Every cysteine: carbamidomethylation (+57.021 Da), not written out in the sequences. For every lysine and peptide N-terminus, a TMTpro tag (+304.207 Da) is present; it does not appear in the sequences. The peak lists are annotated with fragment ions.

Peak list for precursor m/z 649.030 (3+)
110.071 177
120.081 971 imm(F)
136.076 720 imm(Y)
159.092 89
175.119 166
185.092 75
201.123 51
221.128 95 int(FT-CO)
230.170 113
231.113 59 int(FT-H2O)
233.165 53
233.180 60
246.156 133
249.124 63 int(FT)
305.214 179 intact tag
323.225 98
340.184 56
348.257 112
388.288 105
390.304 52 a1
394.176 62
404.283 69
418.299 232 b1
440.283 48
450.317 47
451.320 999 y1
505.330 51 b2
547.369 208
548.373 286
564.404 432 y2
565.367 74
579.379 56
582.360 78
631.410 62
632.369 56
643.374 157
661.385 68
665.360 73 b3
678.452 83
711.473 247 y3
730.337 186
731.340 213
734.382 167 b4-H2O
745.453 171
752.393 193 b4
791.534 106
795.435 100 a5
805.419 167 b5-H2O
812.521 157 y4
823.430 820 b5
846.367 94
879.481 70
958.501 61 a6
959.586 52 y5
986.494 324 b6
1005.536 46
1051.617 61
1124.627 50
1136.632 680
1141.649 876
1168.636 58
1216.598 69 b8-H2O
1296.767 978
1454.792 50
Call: LSCSAYFTFLK (confidence 99%)
Modified residues: only the fixed ones
Measured neutral mass: 1944.068 Da
Residues whose order the peaks leave open: none

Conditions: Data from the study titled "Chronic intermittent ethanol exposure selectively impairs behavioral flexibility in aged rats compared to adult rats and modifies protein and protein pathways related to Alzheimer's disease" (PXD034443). Taxonomy: Rattus norvegicus. The protein sample was treated with trypsin for digestion. Mass spectrometer: Q Exactive HF.